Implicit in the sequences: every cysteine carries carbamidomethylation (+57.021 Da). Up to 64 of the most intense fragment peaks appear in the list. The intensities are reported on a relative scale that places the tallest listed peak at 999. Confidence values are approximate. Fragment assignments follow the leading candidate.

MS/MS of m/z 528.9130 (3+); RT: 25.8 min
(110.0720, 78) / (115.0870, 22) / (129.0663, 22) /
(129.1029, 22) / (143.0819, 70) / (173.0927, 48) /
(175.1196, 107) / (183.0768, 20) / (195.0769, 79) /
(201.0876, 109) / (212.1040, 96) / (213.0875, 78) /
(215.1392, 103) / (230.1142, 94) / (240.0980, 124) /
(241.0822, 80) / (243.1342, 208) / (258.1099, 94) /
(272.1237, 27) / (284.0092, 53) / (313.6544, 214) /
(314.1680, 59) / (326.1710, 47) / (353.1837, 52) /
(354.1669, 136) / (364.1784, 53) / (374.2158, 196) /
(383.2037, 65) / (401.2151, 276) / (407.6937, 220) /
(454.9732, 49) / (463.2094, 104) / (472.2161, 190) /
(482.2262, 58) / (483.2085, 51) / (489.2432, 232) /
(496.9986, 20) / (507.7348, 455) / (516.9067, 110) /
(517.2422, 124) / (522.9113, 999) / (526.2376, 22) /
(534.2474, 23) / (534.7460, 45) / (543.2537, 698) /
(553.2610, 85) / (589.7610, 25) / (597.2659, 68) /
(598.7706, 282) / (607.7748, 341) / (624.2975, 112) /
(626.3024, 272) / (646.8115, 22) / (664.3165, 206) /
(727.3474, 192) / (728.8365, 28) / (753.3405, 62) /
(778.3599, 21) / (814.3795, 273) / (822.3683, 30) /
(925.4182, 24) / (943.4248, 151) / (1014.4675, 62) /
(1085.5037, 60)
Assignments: 175.12 y1 +R; 374.22 y3 +AQ; 489.24 y4 +D; 626.30 y5 +H; 313.65 y5(2+); 727.35 y6 +T; 364.18 y6(2+); 814.38 y7 +S; 407.69 y7(2+); 943.42 y8 +E; 472.22 y8(2+); 1014.47 y9 +A; 507.73 y9(2+); 1085.50 y10 +A; 543.25 y10(2+); 607.77 y11(2+) +E; 664.32 y12(2+) +L; 728.84 y13(2+) +E; 258.11 b2 +QE; 925.42 y8-18; 463.21 y8-18(2+); 534.25 y10-18(2+); 598.77 y11-18(2+); 240.10 b2-18; 241.08 b2-17; 353.18 b3-18; 354.17 b3-17; 482.23 b4-18; 483.21 b4-17; 553.26 b5-18; 624.30 b6-18; 753.34 b7-18; 230.11 a2; 522.91 prec-18(3+); 115.09 AA-28 internal; 143.08 AA internal; 173.09 EA-28 internal; 183.08 EA-18 internal; 201.09 EA internal; 215.14 EL-28 internal; 243.13 EL internal; 272.12 EAA internal; 110.07 imm H
Rank 1: QELEAAESTHDAQR (almost certain, 99%)
Mods: none
Formula: C63H101N21O27
Monoisotopic mass: 1583.7176 Da
Precursor error: -0.3 ppm
Intensity explained: 84%
Cleavages seen: 12 of 13
Protein match: Ninein-like protein (NINL, Q9Y2I6)
Residues: 1105-1118
Neutral mass: 1583.717 Da
Order not shown by the fragments: A12-Q13

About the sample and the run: The biological material was derived from Homo sapiens. Digestion enzyme: trypsin. Precursor fragmentation: HCD.